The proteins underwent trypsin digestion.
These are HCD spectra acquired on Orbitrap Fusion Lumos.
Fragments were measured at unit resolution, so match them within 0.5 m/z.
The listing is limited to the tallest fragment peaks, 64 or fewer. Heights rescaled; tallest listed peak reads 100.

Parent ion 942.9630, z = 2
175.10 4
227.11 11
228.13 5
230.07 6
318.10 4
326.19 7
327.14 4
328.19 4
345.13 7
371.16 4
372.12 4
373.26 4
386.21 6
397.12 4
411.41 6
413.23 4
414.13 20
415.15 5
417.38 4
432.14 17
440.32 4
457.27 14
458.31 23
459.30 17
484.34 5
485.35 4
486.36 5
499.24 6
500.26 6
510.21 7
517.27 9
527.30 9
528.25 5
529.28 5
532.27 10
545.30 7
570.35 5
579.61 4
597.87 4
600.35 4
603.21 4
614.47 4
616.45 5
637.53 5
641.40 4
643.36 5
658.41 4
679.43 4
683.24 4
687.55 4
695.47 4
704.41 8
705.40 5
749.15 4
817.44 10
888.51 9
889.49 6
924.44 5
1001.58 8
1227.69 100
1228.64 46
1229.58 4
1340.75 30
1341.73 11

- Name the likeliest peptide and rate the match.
  NDDSILPELAIGDDLER, high

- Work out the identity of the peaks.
  y1 175.10
y3 417.38
y4 532.27
y6 704.41
y7 817.44
y8 888.51
y9 1001.58
y11 1227.69
y11++ 614.47
y12 1340.75
b2 230.07
b3 345.13
b4 432.14
b5 545.30
b6 658.41
b4-H2O 414.13
b5-H2O 527.30
b6-NH3 641.40
a5 517.27
y8 13C 889.49
y11 13C 1228.64
y12 13C 1341.73

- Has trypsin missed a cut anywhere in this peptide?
  No missed cleavages.